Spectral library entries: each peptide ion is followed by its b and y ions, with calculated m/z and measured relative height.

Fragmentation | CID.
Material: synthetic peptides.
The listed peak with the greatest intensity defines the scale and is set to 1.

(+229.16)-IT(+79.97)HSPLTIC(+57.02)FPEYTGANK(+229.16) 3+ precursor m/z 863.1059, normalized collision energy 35
<331.167, 0.020> "b3++",
<343.254, 0.050> "b1",
<374.683, 0.030> "b4++",
<376.276, 0.240> "y1",
<441.748, 0.040> "y6++",
<479.752, 0.070> "b6++",
<490.319, 0.280> "y2",
<506.269, 0.020> "y7++",
<524.268, 0.050> "b2",
<530.276, 0.070> "b7++",
<554.795, 0.480> "y8++",
<561.356, 0.160> "y3",
<586.818, 0.090> "b8++",
<618.377, 0.590> "y4",
<628.330, 0.260> "y9++",
<661.327, 0.080> "b3",
<666.833, 0.290> "b9++",
<708.345, 0.140> "y10++",
<719.425, 0.540> "y5",
<740.367, 0.390> "b10++",
<748.359, 0.130> "b4",
<764.887, 0.140> "y11++",
<788.893, 0.110> "b11++",
<815.411, 0.620> "y12++",
<845.412, 0.320> "b5",
<853.415, 0.120> "b12++",
<871.953, 0.020> "y13++",
<882.488, 0.290> "y6",
<920.479, 0.160> "y14++",
<934.946, 0.240> "b13++",
<958.496, 0.230> "b6",
<963.995, 0.070> "y15++",
<985.470, 0.090> "b14++",
<1011.531, 0.100> "y7",
<1013.981, 0.090> "b15++",
<1032.525, 0.050> "y16++",
<1049.500, 0.230> "b16++",
<1059.544, 0.040> "b7",
<1106.521, 0.130> "b17++",
<1108.584, 1.000> "y8",
<1123.032, 0.080> "y17++",
<1172.628, 0.130> "b8",
<1255.652, 0.160> "y9",
<1332.658, 0.080> "b9",
<1415.683, 0.090> "y10",
<1479.727, 0.200> "b10",
<1528.767, 0.010> "y11",
<1629.814, 0.020> "y12"

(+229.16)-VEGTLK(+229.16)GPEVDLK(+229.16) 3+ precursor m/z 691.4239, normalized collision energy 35
<302.697, 0.010> "y3++",
<329.239, 0.110> "b1",
<376.276, 0.180> "y1",
<458.281, 0.170> "b2",
<465.279, 0.010> "y6++",
<489.360, 0.560> "y2",
<515.303, 0.040> "b3",
<543.850, 0.420> "b6++",
<572.361, 0.230> "b7++",
<604.387, 0.180> "y3",
<616.350, 0.090> "b4",
<620.887, 0.080> "b8++",
<672.419, 0.200> "y8++",
<685.408, 0.120> "b9++",
<703.455, 0.140> "y4",
<728.961, 0.100> "y9++",
<729.434, 0.130> "b5",
<734.942, 0.120> "b10++",
<779.484, 0.050> "y10++",
<792.456, 1.000> "b11++",
<807.995, 0.390> "y11++",
<832.498, 0.040> "y5",
<848.998, 0.150> "b12++",
<872.516, 0.370> "y12++",
<929.551, 0.230> "y6",
<986.572, 0.250> "y7",
<1086.692, 0.030> "b6",
<1143.714, 0.020> "b7",
<1468.878, 0.010> "b10"

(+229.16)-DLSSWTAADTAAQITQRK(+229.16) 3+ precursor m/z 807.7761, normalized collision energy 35
<345.197, 0.180> "b1",
<376.276, 0.236> "y1",
<437.787, 0.022> "y5++",
<458.281, 0.090> "b2",
<501.816, 0.034> "y6++",
<532.377, 0.034> "y2",
<537.335, 0.056> "y7++",
<545.313, 0.146> "b3",
<572.854, 0.034> "y8++",
<623.377, 1.000> "y9++",
<632.345, 0.124> "b4",
<660.435, 0.056> "y3",
<680.891, 0.112> "y10++",
<716.409, 0.112> "y11++",
<751.928, 0.191> "y12++",
<761.483, 0.157> "y4",
<818.425, 0.124> "b5",
<874.567, 0.124> "y5",
<895.492, 0.180> "y14++",
<919.472, 0.135> "b6",
<939.008, 0.247> "y15++",
<982.524, 0.348> "y16++",
<990.509, 0.124> "b7",
<1002.626, 0.124> "y6",
<1023.526, 0.202> "b17++",
<1039.066, 0.337> "y17++",
<1061.547, 0.112> "b8",
<1073.663, 0.112> "y7",
<1144.700, 0.056> "y8",
<1176.573, 0.348> "b9",
<1245.748, 0.067> "y9",
<1277.621, 0.022> "b10",
<1348.658, 0.022> "b11",
<1360.775, 0.034> "y10",
<1419.695, 0.034> "b12",
<1431.812, 0.034> "y11",
<1502.849, 0.022> "y12",
<1547.754, 0.022> "b13",
<1603.896, 0.034> "y13",
<1660.838, 0.011> "b14"

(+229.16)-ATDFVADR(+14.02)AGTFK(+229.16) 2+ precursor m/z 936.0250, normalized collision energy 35
<301.207, 0.040> "b1",
<376.276, 0.070> "y1",
<402.255, 0.040> "b2",
<461.787, 0.230> "y6++",
<517.282, 0.490> "b3",
<519.301, 0.020> "y7++",
<523.344, 0.060> "y2",
<554.819, 0.010> "y8++",
<595.822, 0.020> "b9++",
<604.353, 0.010> "y9++",
<624.392, 0.050> "y3",
<664.350, 0.150> "b4",
<674.857, 0.040> "b11++",
<677.888, 1.000> "y10++",
<681.413, 0.110> "y4",
<735.401, 0.070> "y11++",
<748.391, 0.050> "b12++",
<752.450, 0.150> "y5",
<763.419, 0.150> "b5",
<785.925, 0.050> "y12++",
<834.456, 0.110> "b6",
<922.567, 0.610> "y6",
<949.483, 0.580> "b7",
<1037.594, 0.050> "y7",
<1108.631, 0.080> "y8",
<1119.600, 0.040> "b8",
<1190.637, 0.050> "b9",
<1207.700, 0.050> "y9",
<1247.658, 0.020> "b10",
<1348.706, 0.030> "b11",
<1354.768, 0.340> "y10",
<1469.795, 0.040> "y11",
<1495.774, 0.040> "b12",
<1570.843, 0.040> "y12"

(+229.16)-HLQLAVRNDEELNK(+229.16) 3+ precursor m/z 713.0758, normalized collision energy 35
<302.205, 0.014> "y3++",
<304.690, 0.041> "b3++",
<361.232, 0.096> "b4++",
<367.229, 0.219> "b1",
<376.276, 0.192> "y1",
<396.750, 0.055> "b5++",
<431.248, 0.014> "y5++",
<446.284, 0.027> "b6++",
<480.313, 0.123> "b2",
<490.319, 0.233> "y2",
<524.335, 0.123> "b7++",
<545.783, 0.027> "y7++",
<581.356, 0.123> "b8++",
<603.403, 0.343> "y3",
<608.372, 0.192> "b3",
<623.833, 0.110> "y8++",
<638.870, 1.000> "b9++",
<673.367, 0.123> "y9++",
<703.391, 0.356> "b10++",
<721.456, 0.068> "b4",
<732.445, 0.288> "y4",
<765.428, 0.082> "y11++",
<767.912, 0.384> "b11++",
<792.493, 0.164> "b5",
<824.454, 0.068> "b12++",
<829.457, 0.356> "y12++",
<861.488, 0.685> "y5",
<881.476, 0.233> "b13++",
<885.999, 0.767> "y13++",
<891.561, 0.219> "b6",
<976.515, 0.082> "y6",
<1047.662, 0.027> "b7",
<1090.558, 0.082> "y7",
<1276.732, 0.027> "b9"